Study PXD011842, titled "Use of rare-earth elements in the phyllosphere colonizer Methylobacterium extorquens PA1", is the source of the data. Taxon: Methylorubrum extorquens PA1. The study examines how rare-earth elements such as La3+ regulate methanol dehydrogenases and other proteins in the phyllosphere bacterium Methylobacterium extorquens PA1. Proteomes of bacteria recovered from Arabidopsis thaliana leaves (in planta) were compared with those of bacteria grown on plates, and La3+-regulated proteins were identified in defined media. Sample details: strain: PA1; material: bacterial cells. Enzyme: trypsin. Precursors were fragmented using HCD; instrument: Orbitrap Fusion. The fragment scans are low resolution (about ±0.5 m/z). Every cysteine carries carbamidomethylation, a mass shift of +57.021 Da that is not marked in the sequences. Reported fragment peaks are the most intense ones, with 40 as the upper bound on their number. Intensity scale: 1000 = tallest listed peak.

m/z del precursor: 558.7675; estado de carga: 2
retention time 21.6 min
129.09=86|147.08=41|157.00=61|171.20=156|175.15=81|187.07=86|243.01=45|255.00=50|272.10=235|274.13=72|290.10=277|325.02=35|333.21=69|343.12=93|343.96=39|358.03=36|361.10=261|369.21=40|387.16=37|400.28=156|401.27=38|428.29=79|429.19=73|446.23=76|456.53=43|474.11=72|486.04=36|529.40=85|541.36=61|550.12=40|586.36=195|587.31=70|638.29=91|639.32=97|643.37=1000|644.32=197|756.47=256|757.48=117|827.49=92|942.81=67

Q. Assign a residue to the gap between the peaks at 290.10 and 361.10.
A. The residue matching the gap of 71.00 is alanine (A), residue mass 71.04.

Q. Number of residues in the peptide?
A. A total of 12 residues.

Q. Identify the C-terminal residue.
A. Residue: arginine (R).

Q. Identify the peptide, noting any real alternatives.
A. SSDALGGEGAPR, 0.99

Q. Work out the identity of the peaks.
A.
y7	643.37
b3	290.10
b4	361.10
y8	756.47
b3-H2O	272.10
y7+i	644.32
y6	586.36
y4	400.28
y8+i	757.48
b4-H2O or y3	343.12
y9	827.49
y5	529.40
b2 or y1	175.15
a5	446.23
b5	474.11
y6+i	587.31
a4	333.21
a2	147.08
y4+i	401.27